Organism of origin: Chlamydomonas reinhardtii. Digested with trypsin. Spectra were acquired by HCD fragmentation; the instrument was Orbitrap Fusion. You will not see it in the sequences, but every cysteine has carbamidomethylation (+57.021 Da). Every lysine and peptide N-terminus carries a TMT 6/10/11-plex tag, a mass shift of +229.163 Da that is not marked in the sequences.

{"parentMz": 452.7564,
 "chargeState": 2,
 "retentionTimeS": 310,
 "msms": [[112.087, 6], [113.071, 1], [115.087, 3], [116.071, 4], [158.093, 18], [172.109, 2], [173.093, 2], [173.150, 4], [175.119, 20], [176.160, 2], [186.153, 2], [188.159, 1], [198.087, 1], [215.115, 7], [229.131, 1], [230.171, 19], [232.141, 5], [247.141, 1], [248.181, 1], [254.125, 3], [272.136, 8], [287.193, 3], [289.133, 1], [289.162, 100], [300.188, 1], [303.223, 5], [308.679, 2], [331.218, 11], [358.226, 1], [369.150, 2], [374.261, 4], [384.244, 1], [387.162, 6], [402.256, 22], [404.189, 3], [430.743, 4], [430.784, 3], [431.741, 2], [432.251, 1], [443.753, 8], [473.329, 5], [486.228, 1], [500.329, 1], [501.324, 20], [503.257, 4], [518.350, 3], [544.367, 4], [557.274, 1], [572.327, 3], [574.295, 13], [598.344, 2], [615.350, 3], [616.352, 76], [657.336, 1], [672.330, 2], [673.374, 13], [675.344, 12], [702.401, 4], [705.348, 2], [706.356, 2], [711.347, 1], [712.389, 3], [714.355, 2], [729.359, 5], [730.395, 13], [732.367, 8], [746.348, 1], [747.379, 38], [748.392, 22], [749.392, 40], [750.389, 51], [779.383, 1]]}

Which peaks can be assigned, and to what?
{"y1 +R": 175.119, "y2 +G": 232.141, "y3 +G": 289.162, "y4 +D": 404.189, "y5 +V": 503.257, "y6 +A": 574.295, "b1 +T": 331.218, "b2 +A": 402.256, "b3 +V": 501.324, "b4 +D": 616.352, "b5 +G": 673.374, "b6 +G": 730.395, "y1-NH3": 158.093, "y2-NH3": 215.115, "y3-NH3": 272.136, "y4-NH3": 387.162, "y5-NH3": 486.228, "y6-NH3": 557.274, "b2-H2O": 384.244, "b4-H2O": 598.344, "b6-H2O": 712.389, "a1": 303.223, "a2": 374.261, "a3": 473.329, "a6": 702.401, "p-H2O^2+": 443.753, "R-NH3 immonium": 112.087, "whole tag": 230.171}

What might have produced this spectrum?
- TAVDGGR [confident, 99%]

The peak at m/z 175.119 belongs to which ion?
m/z 175.119 corresponds to y1, i.e. the last residue (R), charge 1+.

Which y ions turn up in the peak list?
y1, y2, y3, y4, y5 and y6.